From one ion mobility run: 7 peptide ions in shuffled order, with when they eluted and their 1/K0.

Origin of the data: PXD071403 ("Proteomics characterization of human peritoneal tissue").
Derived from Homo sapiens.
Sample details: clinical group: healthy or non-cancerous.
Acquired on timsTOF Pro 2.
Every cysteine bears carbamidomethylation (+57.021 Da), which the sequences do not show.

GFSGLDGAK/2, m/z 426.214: 16.7 min, 1/K0 0.776
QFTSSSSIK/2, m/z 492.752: 8.9 min, 1/K0 0.823
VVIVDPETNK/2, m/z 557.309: 20.6 min, 1/K0 0.878
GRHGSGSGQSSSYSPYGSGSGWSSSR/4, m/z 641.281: 15.7 min, 1/K0 0.839
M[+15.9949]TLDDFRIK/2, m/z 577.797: 32.9 min, 1/K0 0.920
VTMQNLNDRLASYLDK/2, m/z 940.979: 59.7 min, 1/K0 1.172
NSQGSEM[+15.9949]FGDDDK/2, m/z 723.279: 7.6 min, 1/K0 0.957